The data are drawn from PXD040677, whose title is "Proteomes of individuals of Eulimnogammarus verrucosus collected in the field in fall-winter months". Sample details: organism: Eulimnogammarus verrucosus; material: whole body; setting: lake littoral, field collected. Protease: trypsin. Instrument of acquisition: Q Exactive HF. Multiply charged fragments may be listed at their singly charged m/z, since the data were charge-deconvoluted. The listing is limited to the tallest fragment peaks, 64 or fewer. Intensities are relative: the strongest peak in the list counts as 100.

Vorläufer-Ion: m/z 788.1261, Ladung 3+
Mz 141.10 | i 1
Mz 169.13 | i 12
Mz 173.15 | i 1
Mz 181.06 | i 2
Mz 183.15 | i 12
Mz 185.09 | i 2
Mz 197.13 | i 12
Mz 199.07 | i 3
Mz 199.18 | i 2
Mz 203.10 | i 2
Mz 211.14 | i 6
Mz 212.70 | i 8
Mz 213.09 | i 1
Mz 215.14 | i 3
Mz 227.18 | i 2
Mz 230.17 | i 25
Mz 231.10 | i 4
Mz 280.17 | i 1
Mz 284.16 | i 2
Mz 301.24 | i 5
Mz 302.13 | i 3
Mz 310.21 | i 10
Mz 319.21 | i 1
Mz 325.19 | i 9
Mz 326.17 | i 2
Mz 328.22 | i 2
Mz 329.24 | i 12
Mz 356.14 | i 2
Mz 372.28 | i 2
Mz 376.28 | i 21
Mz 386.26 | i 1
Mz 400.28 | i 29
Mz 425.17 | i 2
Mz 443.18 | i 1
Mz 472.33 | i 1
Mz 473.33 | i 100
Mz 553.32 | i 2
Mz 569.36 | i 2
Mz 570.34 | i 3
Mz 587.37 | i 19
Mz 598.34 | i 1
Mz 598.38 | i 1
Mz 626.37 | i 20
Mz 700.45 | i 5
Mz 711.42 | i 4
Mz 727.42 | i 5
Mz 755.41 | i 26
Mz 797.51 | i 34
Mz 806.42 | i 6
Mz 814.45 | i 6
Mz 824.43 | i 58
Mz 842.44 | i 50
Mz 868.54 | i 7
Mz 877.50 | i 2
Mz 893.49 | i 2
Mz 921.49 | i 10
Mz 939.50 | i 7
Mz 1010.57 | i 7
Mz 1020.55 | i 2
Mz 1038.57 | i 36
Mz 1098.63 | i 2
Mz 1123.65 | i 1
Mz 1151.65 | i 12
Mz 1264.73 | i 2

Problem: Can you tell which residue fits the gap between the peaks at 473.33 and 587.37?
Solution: Observed 114.04, residue mass 114.04, matched to asparagine (N).

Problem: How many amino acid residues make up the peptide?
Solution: Number of residues: 18.

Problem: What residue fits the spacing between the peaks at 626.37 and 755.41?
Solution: A residue mass of 129.04, that of glutamate (E), matches the observed gap of 129.04.

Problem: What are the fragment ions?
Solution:
376.28,y1
473.33,y2
587.37,y3
700.45,y4
797.51,y5
868.54,y6
1098.63,y8
329.24,b1
400.28,b2
626.37,b4
755.41,b5
842.44,b6
939.50,b7
1038.57,b8
1151.65,b9
1264.73,b10
569.36,y3-H2O
570.34,y3-NH3
824.43,b6-H2O
921.49,b7-H2O
1020.55,b8-H2O
301.24,a1
372.28,a2
598.38,a4
727.42,a5
814.45,a6
1010.57,a8
1123.65,a9
169.13,int. PV-CO
183.15,int. PL-CO
185.09,int. SP
197.13,int. PV
199.18,int. LL-CO
203.10,int. TE-CO
211.14,int. PL
213.09,int. TE-H2O
215.14,int. LT
227.18,int. LL
231.10,int. TE
284.16,int. SPV
302.13,int. TEA
310.21,int. PVL
325.19,int. PLN
328.22,int. LLT
356.14,int. PEE
443.18,int. PEES
230.17,whole tag

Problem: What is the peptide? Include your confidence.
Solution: {"(tmt)-VAPEESPVLLTEAPLNPK(tmt)": "confident, 99%"}

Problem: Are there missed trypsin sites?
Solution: Missed cleavages: none.